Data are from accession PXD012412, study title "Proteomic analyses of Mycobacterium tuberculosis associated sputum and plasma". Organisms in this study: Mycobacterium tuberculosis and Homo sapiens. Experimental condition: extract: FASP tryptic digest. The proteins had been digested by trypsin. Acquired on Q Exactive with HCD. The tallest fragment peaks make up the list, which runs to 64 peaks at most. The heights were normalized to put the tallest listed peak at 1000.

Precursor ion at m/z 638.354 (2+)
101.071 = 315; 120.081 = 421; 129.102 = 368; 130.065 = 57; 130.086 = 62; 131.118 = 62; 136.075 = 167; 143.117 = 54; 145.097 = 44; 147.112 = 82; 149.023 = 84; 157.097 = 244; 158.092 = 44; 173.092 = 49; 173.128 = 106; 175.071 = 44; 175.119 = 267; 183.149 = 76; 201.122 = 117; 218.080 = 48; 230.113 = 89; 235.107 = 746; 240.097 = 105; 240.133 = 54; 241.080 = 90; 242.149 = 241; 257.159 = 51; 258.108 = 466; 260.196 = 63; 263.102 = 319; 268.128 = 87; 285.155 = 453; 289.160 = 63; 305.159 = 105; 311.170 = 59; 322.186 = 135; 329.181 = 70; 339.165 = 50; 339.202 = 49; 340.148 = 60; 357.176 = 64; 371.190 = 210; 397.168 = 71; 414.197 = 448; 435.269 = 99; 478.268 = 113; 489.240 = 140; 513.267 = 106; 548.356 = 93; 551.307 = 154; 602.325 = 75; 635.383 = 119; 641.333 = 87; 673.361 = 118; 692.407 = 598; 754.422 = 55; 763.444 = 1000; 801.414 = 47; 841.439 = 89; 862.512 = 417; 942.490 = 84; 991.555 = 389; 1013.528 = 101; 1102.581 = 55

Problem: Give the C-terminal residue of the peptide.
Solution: Arginine (R).

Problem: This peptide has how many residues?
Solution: It has 11 residues.

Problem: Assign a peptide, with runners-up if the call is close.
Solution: (carb)-IQEVAGSLIFR 90%

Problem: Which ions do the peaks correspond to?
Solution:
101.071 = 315 [immonium Q]; 120.081 = 421 [immonium F]; 129.102 = 368 [a1]; 130.065 = 57 [none]; 130.086 = 62 [none]; 131.118 = 62 [none]; 136.075 = 167 [none]; 143.117 = 54 [none]; 145.097 = 44 [none]; 147.112 = 82 [none]; 149.023 = 84 [none]; 157.097 = 244 [b1]; 158.092 = 44 [y1-NH3]; 173.092 = 49 [none]; 173.128 = 106 [SL-CO internal]; 175.071 = 44 [none]; 175.119 = 267 [y1]; 183.149 = 76 [none]; 201.122 = 117 [SL internal]; 218.080 = 48 [none]; 230.113 = 89 [QE-CO internal]; 235.107 = 746 [none]; 240.097 = 105 [QE-H2O internal]; 240.133 = 54 [none]; 241.080 = 90 [none]; 242.149 = 241 [none]; 257.159 = 51 [a2]; 258.108 = 466 [QE internal]; 260.196 = 63 [none]; 263.102 = 319 [none]; 268.128 = 87 [b2-NH3]; 285.155 = 453 [b2]; 289.160 = 63 [none]; 305.159 = 105 [y2-NH3]; 311.170 = 59 [none]; 322.186 = 135 [y2]; 329.181 = 70 [AGSL internal]; 339.165 = 50 [QEV-H2O internal]; 339.202 = 49 [none]; 340.148 = 60 [none]; 357.176 = 64 [QEV internal]; 371.190 = 210 [none]; 397.168 = 71 [b3-NH3]; 414.197 = 448 [b3]; 435.269 = 99 [y3]; 478.268 = 113 [none]; 489.240 = 140 [none]; 513.267 = 106 [b4]; 548.356 = 93 [y4]; 551.307 = 154 [y10-H2O^2]; 602.325 = 75 [none]; 635.383 = 119 [y5]; 641.333 = 87 [none]; 673.361 = 118 [none]; 692.407 = 598 [y6]; 754.422 = 55 [none]; 763.444 = 1000 [y7]; 801.414 = 47 [none]; 841.439 = 89 [b8]; 862.512 = 417 [y8]; 942.490 = 84 [none]; 991.555 = 389 [y9]; 1013.528 = 101 [none]; 1102.581 = 55 [y10-NH3]